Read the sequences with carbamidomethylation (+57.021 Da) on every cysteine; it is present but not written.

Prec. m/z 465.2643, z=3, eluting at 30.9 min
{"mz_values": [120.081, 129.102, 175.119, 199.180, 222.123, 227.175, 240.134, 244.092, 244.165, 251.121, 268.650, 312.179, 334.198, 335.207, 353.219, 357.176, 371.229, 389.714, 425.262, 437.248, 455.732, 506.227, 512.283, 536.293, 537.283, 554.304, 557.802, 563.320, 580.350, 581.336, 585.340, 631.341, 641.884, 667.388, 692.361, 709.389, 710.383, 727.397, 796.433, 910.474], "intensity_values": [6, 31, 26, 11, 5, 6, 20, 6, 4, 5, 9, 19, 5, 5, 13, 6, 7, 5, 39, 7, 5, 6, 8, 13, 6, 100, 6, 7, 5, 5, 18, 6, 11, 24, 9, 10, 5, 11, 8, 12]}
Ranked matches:
* EKILNEIELHR (prob. 0.99)
Modifications: none; Chemical formula: C61H104N18O19; Backbone bonds with an ion: 8 of 10
Interpreted peaks: 175.119 is y1 | 199.180 is int IL-CO | 227.175 is int IL | 240.134 is b2-H2O | 244.092 is int NE | 268.650 is y4-H2O++ | 312.179 is y2 | 334.198 is y5++ | 353.219 is b3-H2O | 357.176 is int LNE | 371.229 is b3 | 389.714 is y6-H2O++ | 425.262 is y3 | 512.283 is y8++ | 536.293 is y4-H2O | 537.283 is y4-NH3 | 554.304 is y4 | 580.350 is b5-H2O | 667.388 is y5 | 709.389 is b6-H2O | 727.397 is b6 | 796.433 is y6 | 910.474 is y7

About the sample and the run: Experimental condition: run type: standard. Spectra were acquired by HCD fragmentation. The sample consists of synthetic peptides.